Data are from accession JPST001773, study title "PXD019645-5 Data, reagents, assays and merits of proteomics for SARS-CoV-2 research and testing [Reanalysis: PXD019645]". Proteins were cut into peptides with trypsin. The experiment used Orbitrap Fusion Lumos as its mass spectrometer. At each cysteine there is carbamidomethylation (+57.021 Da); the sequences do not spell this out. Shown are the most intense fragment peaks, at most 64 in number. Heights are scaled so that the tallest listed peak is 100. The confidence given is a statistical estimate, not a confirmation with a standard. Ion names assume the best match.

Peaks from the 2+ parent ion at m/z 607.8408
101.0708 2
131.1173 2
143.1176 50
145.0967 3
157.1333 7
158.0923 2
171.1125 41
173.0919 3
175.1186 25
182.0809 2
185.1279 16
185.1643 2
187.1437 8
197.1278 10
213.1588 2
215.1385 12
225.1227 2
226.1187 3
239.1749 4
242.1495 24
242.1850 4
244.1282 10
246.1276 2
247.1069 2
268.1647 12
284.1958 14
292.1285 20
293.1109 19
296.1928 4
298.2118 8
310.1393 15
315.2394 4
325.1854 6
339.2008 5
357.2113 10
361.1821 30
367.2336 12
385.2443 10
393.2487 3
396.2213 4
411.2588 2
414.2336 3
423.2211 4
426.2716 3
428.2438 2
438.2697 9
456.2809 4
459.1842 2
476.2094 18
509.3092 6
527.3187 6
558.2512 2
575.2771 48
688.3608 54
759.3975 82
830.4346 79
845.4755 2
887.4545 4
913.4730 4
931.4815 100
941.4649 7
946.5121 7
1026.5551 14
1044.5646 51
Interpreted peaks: 175.1186 = y1 +R, 575.2771 = y5, 688.3608 = y6 +I, 759.3975 = y7 +A, 830.4346 = y8 +A, 931.4815 = y9 +T, 1044.5646 = y10 +L, 171.1125 = b2 +AV, 284.1958 = b3 +L, 385.2443 = b4 +T, 456.2809 = b5 +A, 527.3187 = b6 +A, 158.0923 = y1-17, 558.2512 = y5-17, 913.4730 = y9-18, 1026.5551 = y10-18, 367.2336 = b4-18, 438.2697 = b5-18, 509.3092 = b6-18, 143.1176 = a2, 145.0967 = internal TA-28, 157.1333 = internal AI-28, 173.0919 = internal TA, 185.1279 = internal AI, 185.1643 = internal VL-28, 187.1437 = internal LT-28, 197.1278 = internal LT-18, 213.1588 = internal VL, 215.1385 = internal LT, 226.1187 = internal TAA-18, 244.1282 = internal TAA, 298.2118 = internal AIL, 357.2113 = internal LTAA
Peptide: AVLTAAILDGDR
Match confidence: confident
Close rivals: none
Formula: C52H91N15O18
Monoisotopic mass: 1213.6667 Da
Matched intensity: 77%
Backbone bonds with an ion: 7 of 11
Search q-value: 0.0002
Measured neutral mass: 1213.667 Da
Residues whose order the peaks leave open: A1-V2, L8-D11